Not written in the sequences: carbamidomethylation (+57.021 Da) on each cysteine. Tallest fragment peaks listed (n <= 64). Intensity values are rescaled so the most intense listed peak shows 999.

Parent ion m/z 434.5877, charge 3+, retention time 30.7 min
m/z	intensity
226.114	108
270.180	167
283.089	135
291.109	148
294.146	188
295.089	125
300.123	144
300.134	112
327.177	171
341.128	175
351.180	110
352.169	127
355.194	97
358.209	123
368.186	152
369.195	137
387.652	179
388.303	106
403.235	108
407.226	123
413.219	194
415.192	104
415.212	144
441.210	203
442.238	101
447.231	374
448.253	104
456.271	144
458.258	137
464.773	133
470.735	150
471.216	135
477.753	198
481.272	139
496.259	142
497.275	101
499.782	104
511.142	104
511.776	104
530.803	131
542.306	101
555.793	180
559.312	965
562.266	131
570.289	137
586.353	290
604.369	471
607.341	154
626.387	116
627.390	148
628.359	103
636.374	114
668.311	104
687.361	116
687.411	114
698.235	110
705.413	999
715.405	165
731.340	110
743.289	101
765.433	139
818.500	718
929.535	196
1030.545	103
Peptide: ALGNQLTTDKLK
Reliability: probable
Formula: C56H100N16O19 | Calculated mass: 1300.7351 Da | Precursor mass error: +4.8 ppm | Bond coverage: 5 of 11 | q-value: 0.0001 | Neutral mass: 1300.741 Da | Residues the ladder does not order: A1-L2, N4-Q5, T8-K12
Peak identities:
458.258 internal TDKL
464.773 y8-H2O++
530.803 y9++
559.312 y10++
586.353 y5-H2O
604.369 y5
607.341 y11-NH3++
687.411 y6-H2O
705.413 y6
818.500 y7
929.535 y8-NH3

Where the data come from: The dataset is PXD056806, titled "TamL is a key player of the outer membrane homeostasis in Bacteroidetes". Sample species: Flavobacterium johnsoniae. Sample conditions: medium: CYE medium. The peptides result from digestion with trypsin. Tandem mass spectra were obtained on timsTOF Pro.